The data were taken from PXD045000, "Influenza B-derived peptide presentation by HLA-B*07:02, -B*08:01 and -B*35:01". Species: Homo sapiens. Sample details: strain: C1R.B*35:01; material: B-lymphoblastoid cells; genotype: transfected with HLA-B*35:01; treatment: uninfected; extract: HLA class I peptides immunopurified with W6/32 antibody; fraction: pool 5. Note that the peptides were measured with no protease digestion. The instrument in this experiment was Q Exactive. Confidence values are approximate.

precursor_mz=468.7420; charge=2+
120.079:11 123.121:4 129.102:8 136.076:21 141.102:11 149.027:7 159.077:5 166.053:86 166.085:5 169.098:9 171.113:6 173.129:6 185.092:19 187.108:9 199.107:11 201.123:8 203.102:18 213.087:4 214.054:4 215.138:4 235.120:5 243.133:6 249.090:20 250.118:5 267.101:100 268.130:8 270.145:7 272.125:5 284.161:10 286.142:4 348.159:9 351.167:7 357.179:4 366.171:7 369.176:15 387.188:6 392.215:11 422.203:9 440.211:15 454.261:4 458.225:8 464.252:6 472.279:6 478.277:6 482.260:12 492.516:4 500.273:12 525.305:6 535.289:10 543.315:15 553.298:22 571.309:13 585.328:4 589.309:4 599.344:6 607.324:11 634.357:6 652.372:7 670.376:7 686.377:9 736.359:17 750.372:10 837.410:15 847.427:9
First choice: APTSTIVTM(ox) [fairly confident]
Modified residues: oxidation on M9
Formula: C39H69N9O15S
Theoretical neutral mass: 935.4634 Da
Precursor error: +6.5 ppm
Intensity explained: 60%
Protein match: Histone deacetylase complex subunit SAP130 (SAP130, Q9H0E3)
Location: 403-411
Species: Homo sapiens
Neutral mass: 935.469 Da
Order taken from the database: A1-P2
Explained peaks: y1 at 166.053, y2 at 267.101, y3 at 366.171, b2 at 169.098, b3 at 270.145, b4 at 357.179, b5 at 458.225, b6 at 571.309, b7 at 670.376, y2-64 at 203.102, y2-18 at 249.090, y3-18 at 348.159, y7-18 at 750.372, y8-18 at 847.427, b5-18 at 440.211, b6-18 at 553.298, b7-18 at 652.372, a2 at 141.102, a6 at 543.315, internal PT-28 at 171.113, internal VT-28 at 173.129, internal PT at 199.107, internal VT at 201.123, internal TI at 215.138, internal PTS-18 at 268.130, internal PTS at 286.142, internal PTST at 387.188, internal PTSTI at 500.273, internal PTSTIV at 599.344